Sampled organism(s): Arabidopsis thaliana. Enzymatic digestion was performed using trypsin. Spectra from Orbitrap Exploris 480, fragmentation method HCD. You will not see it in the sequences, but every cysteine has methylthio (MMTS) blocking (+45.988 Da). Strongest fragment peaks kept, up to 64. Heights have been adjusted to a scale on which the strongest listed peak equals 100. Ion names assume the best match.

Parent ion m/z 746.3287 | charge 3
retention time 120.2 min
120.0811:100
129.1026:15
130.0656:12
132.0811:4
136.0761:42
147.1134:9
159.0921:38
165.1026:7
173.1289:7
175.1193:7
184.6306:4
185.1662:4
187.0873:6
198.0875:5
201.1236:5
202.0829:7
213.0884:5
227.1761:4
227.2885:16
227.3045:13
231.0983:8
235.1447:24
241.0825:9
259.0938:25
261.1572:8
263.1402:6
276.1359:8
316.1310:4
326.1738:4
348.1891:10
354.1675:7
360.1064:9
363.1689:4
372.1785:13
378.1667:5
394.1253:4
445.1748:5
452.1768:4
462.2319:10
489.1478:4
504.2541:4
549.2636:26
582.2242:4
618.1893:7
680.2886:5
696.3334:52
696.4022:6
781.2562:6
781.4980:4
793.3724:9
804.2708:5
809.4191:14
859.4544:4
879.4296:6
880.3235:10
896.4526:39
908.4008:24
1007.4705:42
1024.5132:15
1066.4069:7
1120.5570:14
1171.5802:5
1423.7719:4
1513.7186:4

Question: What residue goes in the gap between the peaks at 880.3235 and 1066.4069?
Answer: For a gap of 186.0834, the match is tryptophan (W), with residue mass 186.0793.

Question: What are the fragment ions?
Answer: 147.1134 = y1 | 261.1572 = y2 | 348.1891 = y3 | 462.2319 = y4 | 549.2636 = y5 | 696.3334 = y6 | 809.4191 = y7 | 896.4526 = y8 | 1024.5132 = y9 | 1171.5802 = y10 | 263.1402 = b2 | 378.1667 = b3 | 880.3235 = b7 | 1066.4069 = b8 | 129.1026 = y1-18 | 879.4296 = y8-17 | 235.1447 = a2 | 173.1289 = internal SI-28 | 201.1236 = internal SI | 202.0829 = internal SN | 231.0983 = internal EE-28 | 241.0825 = internal EE-18 | 259.0938 = internal EE | 276.1359 = internal FQ | 316.1310 = internal EW | 360.1064 = internal DDE | 363.1689 = internal FQS | 394.1253 = internal YDD | 445.1748 = internal EEW | 489.1478 = internal DDEE | 120.0811 = immonium F | 136.0761 = immonium Y | 159.0921 = immonium W

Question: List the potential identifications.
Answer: VYDDEEEWFQSIFSNSNK - 0.99

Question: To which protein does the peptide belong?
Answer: Two-on-two hemoglobin-3 (GLB3, Q67XG0), residues 47 to 64.

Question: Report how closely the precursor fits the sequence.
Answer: Error in ppm: +2.1 (calculated m/z 746.3272).